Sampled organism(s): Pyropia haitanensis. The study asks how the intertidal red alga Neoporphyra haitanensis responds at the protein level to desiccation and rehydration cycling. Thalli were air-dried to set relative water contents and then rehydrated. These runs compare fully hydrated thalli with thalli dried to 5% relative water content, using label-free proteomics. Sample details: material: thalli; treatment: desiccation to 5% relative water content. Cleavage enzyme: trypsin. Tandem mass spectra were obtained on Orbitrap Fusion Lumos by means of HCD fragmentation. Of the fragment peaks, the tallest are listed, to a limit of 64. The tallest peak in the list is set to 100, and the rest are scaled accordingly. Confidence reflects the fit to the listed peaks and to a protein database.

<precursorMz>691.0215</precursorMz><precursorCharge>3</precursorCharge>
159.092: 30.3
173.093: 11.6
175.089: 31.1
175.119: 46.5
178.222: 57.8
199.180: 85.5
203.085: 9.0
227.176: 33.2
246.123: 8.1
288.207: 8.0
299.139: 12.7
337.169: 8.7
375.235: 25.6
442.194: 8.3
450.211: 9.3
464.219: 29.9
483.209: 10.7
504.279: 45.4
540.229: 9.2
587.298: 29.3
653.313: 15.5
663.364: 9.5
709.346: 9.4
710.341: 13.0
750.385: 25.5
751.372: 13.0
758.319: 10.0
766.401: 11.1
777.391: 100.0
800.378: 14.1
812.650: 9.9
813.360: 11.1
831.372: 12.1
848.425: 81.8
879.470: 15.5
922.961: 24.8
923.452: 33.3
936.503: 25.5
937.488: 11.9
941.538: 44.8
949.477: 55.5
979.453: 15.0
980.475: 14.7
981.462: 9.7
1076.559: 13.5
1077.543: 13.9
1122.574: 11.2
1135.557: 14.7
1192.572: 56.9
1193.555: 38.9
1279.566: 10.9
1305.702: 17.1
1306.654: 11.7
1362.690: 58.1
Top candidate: LLMDVHGLGWTASWETVR
P(correct): 0.99
Molecular formula: C94H143N25O26S | Precursor error: +3.4 ppm | Explained intensity: 55% | Cleavages seen: 12 of 17 | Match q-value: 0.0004 | Source protein: Uncharacterized protein (I4F81_011762, A0ACC3CG76) | Residues: 381-398 | Precursor neutral mass: 2070.043 Da | Order not fixed by the main ion series: M3-V5, S13-W14, T16-V17
Fragment assignments: 159.092 [imm W], 173.093 [internal-TA], 175.119 [y1], 199.180 [a2], 227.176 [b2], 337.169 [y5-NH3^2], 375.235 [y3], 504.279 [y4], 750.385 [y13^2], 766.401 [b7], 777.391 [y6], 848.425 [y7], 879.470 [b8], 936.503 [b9], 949.477 [y8], 1122.574 [b10], 1135.557 [y9], 1192.572 [y10], 1362.690 [y12]